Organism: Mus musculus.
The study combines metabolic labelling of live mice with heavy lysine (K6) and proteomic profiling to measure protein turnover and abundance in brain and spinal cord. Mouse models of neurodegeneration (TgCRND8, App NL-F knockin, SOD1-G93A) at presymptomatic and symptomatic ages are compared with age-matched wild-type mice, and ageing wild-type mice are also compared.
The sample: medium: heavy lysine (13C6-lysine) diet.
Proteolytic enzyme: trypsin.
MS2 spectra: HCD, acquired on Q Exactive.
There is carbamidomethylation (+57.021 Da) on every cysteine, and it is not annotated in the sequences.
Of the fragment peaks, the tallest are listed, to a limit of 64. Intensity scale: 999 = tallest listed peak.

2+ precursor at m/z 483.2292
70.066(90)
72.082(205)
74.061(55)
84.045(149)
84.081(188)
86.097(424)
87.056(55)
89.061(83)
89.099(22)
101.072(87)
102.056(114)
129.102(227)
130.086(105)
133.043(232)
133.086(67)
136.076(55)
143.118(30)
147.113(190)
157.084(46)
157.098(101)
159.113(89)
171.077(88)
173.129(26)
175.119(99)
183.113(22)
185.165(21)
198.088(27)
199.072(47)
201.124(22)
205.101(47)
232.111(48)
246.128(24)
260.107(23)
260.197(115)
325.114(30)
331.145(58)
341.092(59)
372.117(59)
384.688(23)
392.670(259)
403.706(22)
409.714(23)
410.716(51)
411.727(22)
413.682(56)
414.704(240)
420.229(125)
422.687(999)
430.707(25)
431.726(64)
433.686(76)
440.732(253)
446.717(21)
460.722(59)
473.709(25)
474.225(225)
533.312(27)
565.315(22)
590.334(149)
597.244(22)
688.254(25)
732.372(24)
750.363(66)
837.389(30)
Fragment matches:
y(1) +K	147.113
y(2) +L	260.197
y(3) +C	420.229
y(4) +L	533.312
y(5) +G	590.334
y(6) +C	750.363
y(7) +S	837.389
y(1)-H2O	129.102
y(1)-NH3	130.086
b(2)-H2O	198.088
b(2)-NH3	199.072
b(6)-H2O	688.254
a(1)	101.072
p-H2O++	474.225
int CGL	331.145
immonium Q-NH3	84.045
immonium K-NH3	84.081
immonium L/I	86.097
immonium C(cam)	133.043
Ranking:
  QSCGLCLK, 99%
Mods: only the fixed ones
Calculated monoisotopic mass: 964.4470 Da
Error: -3.3 ppm
Intensity explained: 39%
Cleavages seen: 7 of 7
Protein: Plexin-A1 (Plxna1, P70206)
Location: 812-819
Observed mass: 964.444 Da